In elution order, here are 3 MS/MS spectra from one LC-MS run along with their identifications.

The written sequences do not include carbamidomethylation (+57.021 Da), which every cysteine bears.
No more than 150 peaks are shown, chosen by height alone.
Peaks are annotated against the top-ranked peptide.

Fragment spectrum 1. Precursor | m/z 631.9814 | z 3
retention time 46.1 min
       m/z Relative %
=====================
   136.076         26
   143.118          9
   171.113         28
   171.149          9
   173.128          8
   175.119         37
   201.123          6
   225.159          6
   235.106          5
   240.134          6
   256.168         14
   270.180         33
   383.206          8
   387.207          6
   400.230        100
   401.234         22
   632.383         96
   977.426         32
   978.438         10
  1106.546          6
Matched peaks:
136.076 immonium Y
143.118 a2
171.113 b2
175.119 y1
235.106 internal AY
270.180 b3
383.206 y3-17
400.230 y3
401.234 y3 13C
977.426 y8
Top hit: LGVVAYGEKGEEFDPQR
P(correct): 90%

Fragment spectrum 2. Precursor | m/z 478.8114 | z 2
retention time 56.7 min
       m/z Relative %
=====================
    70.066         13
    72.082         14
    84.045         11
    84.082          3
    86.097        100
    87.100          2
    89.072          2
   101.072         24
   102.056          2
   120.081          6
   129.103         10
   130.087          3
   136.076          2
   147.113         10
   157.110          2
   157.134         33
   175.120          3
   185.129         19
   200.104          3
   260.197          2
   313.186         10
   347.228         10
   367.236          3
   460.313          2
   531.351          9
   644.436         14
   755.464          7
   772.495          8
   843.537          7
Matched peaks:
84.045 immonium Q-17
84.082 immonium K-17
86.097 immonium L/I
87.100 immonium L/I 13C
101.072 immonium Q
129.103 y1-18
130.087 y1-17
147.113 y1
157.134 a2
185.129 b2
200.104 internal AQ
260.197 y2
313.186 b3
347.228 y3
460.313 y4
531.351 y5
644.436 y6
755.464 y7-17
772.495 y7
843.537 y8
Top hit: LAQLALSIK
P(correct): 99%

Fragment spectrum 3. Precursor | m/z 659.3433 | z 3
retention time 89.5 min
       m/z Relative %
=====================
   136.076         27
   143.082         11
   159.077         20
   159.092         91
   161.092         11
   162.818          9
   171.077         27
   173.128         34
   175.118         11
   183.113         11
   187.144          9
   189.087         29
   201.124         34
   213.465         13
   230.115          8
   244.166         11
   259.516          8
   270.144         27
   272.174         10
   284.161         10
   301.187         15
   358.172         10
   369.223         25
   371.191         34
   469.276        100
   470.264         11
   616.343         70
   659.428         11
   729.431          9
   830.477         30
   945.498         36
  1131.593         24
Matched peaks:
159.077 internal TG
159.092 immonium W
161.092 a2
171.077 b2-18
173.128 internal TV-28
183.113 internal TV-18
189.087 b2
201.124 internal TV
230.115 internal TGA
244.166 y2
270.144 b3-18
284.161 y3-17
301.187 y3
358.172 internal TGAQ
371.191 b4-18
469.276 y5
470.264 b5-18
616.343 y6
729.431 y7
830.477 y8
945.498 y9
1131.593 y10
Top hit: STVTVTGAQWDTLFPAGPK
P(correct): 99%

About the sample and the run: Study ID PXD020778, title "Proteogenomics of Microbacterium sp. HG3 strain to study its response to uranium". The sample material stems from Microbacterium sp. Sample details: strain: HG3. Cleavage enzyme: trypsin. The spectra were recorded on Q Exactive HF.